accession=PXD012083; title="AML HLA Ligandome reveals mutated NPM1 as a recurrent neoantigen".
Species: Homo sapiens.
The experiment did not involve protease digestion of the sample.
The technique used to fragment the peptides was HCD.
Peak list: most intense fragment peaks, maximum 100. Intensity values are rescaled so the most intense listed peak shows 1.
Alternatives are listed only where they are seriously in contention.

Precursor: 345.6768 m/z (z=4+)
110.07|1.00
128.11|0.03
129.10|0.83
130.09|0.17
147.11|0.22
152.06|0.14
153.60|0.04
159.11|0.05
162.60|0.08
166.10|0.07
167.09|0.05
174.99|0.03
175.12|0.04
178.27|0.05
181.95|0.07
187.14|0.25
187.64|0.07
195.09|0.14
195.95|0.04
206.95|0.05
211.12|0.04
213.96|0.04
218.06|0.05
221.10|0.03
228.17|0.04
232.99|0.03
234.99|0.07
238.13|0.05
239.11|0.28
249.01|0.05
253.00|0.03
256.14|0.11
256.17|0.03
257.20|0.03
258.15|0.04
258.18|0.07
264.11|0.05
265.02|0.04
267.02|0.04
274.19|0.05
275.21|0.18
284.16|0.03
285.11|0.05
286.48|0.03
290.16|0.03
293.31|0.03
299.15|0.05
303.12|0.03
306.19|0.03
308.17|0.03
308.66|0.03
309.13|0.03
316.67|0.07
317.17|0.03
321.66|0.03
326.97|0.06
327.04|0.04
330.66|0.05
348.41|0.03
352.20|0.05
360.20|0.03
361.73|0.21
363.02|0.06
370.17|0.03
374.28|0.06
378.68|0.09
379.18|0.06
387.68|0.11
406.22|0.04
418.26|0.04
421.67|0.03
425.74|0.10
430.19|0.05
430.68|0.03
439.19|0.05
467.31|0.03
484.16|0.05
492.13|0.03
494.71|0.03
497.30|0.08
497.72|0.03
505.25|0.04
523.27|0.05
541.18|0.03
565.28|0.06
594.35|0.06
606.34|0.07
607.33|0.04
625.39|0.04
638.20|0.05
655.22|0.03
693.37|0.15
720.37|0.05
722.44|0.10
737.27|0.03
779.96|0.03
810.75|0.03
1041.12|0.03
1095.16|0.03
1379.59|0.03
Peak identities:
* 147.11 = y(1) +K
* 275.21 = y(2) +K
* 374.28 = y(3) +V
* 187.64 = y(3)++
* 606.34 = y(5) +CE
* 720.37 = y(6) +N
* 286.48 = y(7)+++ +H
* 239.11 = b(2) +HT
* 352.20 = b(3) +I
* 523.27 = b(5) +NG
* 330.66 = b(6)++ +H
* 387.68 = b(7)++ +N
* 439.19 = b(8)++ +C
* 129.10 = y(1)-H2O
* 130.09 = y(1)-NH3
* 257.20 = y(2)-H2O
* 258.18 = y(2)-NH3
* 221.10 = b(2)-H2O
* 505.25 = b(5)-H2O
* 321.66 = b(6)-H2O++
* 378.68 = b(7)-H2O++
* 379.18 = b(7)-NH3++
* 430.19 = b(8)-H2O++
* 430.68 = b(8)-NH3++
* 494.71 = b(9)-H2O++
* 211.12 = a(2)
* 309.13 = int(NGH)
* 110.07 = imm H
Candidate: HTINGHNCEVKK
Est. probability: 99%
Mods: none | Formula: C57H94N20O18S | Theoretical neutral mass: 1378.6776 Da | Error: +0.4 ppm | Intensity explained: 49% | Backbone bonds with an ion: 9 of 11 | Protein's organism: Homo sapiens | Precursor neutral mass: 1378.678 Da